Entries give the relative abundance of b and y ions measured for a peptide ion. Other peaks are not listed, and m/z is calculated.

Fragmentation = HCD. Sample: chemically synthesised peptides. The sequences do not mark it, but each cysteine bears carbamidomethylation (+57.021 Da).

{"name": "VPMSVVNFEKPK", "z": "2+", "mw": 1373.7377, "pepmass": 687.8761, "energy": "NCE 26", "moz": [147.113, 197.128, 244.166, 328.169, 372.261, 415.201, 514.269, 589.816, 613.338, 638.342, 648.372, 762.414, 861.483, 874.449, 960.551, 1003.492, 1047.583, 1131.587, 1178.624], "ab": [4, 7, 17, 4, 8, 4, 9, 4, 4, 100, 3, 11, 18, 2, 6, 5, 16, 7, 13], "label": ["y1+", "b2+", "y2+", "b3+", "y3+", "b4+", "b5+", "y10++", "b6+", "y11++", "y5+", "y6+", "y7+", "b8+", "y8+", "b9+", "y9+", "b10+", "y10+"]}

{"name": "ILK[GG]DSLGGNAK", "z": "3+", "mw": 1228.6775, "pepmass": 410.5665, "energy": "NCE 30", "moz": [147.113, 218.150, 223.622, 227.175, 332.193, 389.214, 446.236, 469.313, 502.262, 542.293, 558.804, 559.320, 646.352, 671.372, 761.379, 1003.517], "ab": [10, 10, 2, 10, 6, 11, 100, 2, 9, 1, 6, 14, 12, 6, 19, 1], "label": ["y1+", "y2+", "y5++", "b2+", "y3+", "y4+", "y5+", "b3+", "y9++", "b10++", "y10++", "y6+", "y7+", "b5+", "y8+", "y9+"]}

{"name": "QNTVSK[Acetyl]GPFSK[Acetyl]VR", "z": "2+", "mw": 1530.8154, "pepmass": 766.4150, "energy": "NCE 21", "moz": [175.119, 243.109, 274.187, 344.156, 443.225, 444.293, 530.257, 531.325, 545.306, 594.840, 645.364, 700.362, 702.386, 775.446, 832.468, 1001.505, 1002.573, 1089.605, 1188.674, 1289.721, 1357.711], "ab": [15, 9, 7, 14, 15, 6, 5, 11, 14, 7, 8, 9, 5, 35, 100, 3, 27, 81, 14, 13, 6], "label": ["y1+", "b2+", "y2+", "b3+", "b4+", "y3+", "b5+", "y4+", "y9++", "y10++", "y11++", "b6+", "y12++", "y6+", "y7+", "b9+", "y8+", "y9+", "y10+", "y11+", "b12+"]}

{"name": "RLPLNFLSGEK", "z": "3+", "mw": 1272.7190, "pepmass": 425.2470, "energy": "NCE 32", "moz": [147.113, 184.126, 210.608, 240.668, 270.192, 276.155, 297.690, 333.177, 367.245, 371.224, 420.209, 480.329, 533.293, 594.372, 680.361, 741.441, 794.404], "ab": [25, 24, 1, 1, 87, 8, 1, 21, 5, 2, 100, 47, 35, 73, 19, 20, 10], "label": ["y1+", "b3++", "y4++", "b4++", "b2+", "y2+", "b5++", "y3+", "b3+", "b6++", "y4+", "b4+", "y5+", "b5+", "y6+", "b6+", "y7+"]}

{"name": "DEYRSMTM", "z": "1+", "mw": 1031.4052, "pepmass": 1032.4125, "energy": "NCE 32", "moz": [245.077, 251.106, 408.140, 469.179, 564.241, 625.280, 651.273, 782.314, 788.343, 883.361, 917.386], "ab": [15, 9, 7, 2, 27, 7, 6, 4, 100, 12, 81], "label": ["b2+", "y2+", "b3+", "y4+", "b4+", "y5+", "b5+", "b6+", "y6+", "b7+", "y7+"]}

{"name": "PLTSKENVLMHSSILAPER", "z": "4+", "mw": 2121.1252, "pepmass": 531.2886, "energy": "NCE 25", "moz": [175.119, 201.111, 211.144, 236.629, 401.214, 417.557, 446.568, 472.251, 475.578, 505.275, 513.273, 550.968, 574.647, 575.310, 585.336, 604.321, 625.832, 627.337, 638.003, 669.348, 675.698, 676.871, 698.420, 712.864, 733.893, 769.406, 770.404, 785.452, 825.948, 861.466, 872.484], "ab": [7, 10, 17, 7, 53, 13, 17, 47, 30, 7, 13, 7, 7, 7, 53, 10, 7, 7, 100, 7, 37, 3, 17, 20, 7, 30, 7, 13, 13, 7, 10], "label": ["y1+", "y3++", "b2+", "y4++", "y3+", "b11+++", "b12+++", "y4+", "b13+++", "y9++", "b14+++", "b15+++", "b16+++", "y15+++", "y5+", "y16+++", "b11++", "y11++", "y17+++", "b12++", "y18+++", "y12++", "y6+", "b13++", "y13++", "b14++", "b7+", "y7+", "b15++", "b16++", "y8+"]}

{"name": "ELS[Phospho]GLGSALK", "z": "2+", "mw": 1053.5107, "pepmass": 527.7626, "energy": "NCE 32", "moz": [147.113, 243.134, 260.197, 331.234, 418.266, 475.287, 588.372, 645.393, 812.391], "ab": [22, 5, 13, 8, 11, 100, 20, 16, 12], "label": ["y1+", "b2+", "y2+", "y3+", "y4+", "y5+", "y6+", "y7+", "y8+"]}

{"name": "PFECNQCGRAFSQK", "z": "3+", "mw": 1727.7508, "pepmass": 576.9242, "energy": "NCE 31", "moz": [147.113, 245.128, 275.171, 362.203, 374.171, 509.272, 534.202, 541.264, 575.232, 580.309, 598.285, 610.750, 678.301, 684.285, 727.801, 742.822, 791.830, 793.432, 816.356, 953.462, 1195.564, 1355.594], "ab": [14, 20, 3, 7, 8, 1, 1, 3, 5, 1, 9, 5, 32, 6, 6, 79, 5, 6, 100, 7, 4, 1], "label": ["y1+", "b2+", "y2+", "y3+", "b3+", "y4+", "b4+", "y9++", "b9++", "y5+", "y10++", "b10++", "y11++", "b11++", "b12++", "y12++", "b13++", "y7+", "y13++", "y8+", "y10+", "y11+"]}

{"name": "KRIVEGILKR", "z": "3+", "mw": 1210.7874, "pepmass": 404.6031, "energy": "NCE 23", "moz": [175.119, 208.653, 249.182, 265.195, 293.705, 303.214, 313.703, 342.214, 358.227, 398.287, 398.756, 416.298, 455.298, 464.303, 497.356, 519.345, 529.382, 542.353, 586.404, 626.398, 683.420, 715.446, 796.504, 909.588], "ab": [18, 21, 8, 8, 90, 28, 15, 5, 8, 3, 38, 100, 5, 3, 5, 8, 8, 8, 41, 44, 21, 10, 18, 5], "label": ["y1+", "y3++", "b4++", "y4++", "y5++", "y2+", "b5++", "b6++", "y6++", "b3+", "b7++", "y3+", "b8++", "y8++", "b4+", "b9++", "y4+", "y9++", "y5+", "b5+", "b6+", "y6+", "b7+", "b8+"]}

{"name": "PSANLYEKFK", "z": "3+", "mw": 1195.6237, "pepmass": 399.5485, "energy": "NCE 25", "moz": [147.113, 185.092, 211.642, 256.129, 294.181, 357.695, 370.172, 414.237, 422.276, 471.258, 483.256, 506.777, 525.766, 550.293, 551.319, 646.320, 714.382, 775.362, 827.466, 941.509], "ab": [15, 12, 3, 9, 34, 22, 95, 8, 28, 17, 78, 23, 3, 92, 100, 3, 46, 2, 9, 8], "label": ["y1+", "b2+", "y3++", "b3+", "y2+", "y5++", "b4+", "y6++", "y3+", "y7++", "b5+", "y8++", "b9++", "y9++", "y4+", "b6+", "y5+", "b7+", "y6+", "y7+"]}

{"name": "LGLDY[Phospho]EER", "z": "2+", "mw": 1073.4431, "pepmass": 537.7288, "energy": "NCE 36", "moz": [171.113, 175.119, 284.197, 304.162, 396.134, 399.224, 433.204, 452.676, 676.234, 791.261, 904.345, 961.366], "ab": [19, 21, 2, 19, 3, 2, 7, 10, 44, 94, 24, 100], "label": ["b2+", "y1+", "b3+", "y2+", "y5++", "b4+", "y3+", "y6++", "y4+", "y5+", "y6+", "y7+"]}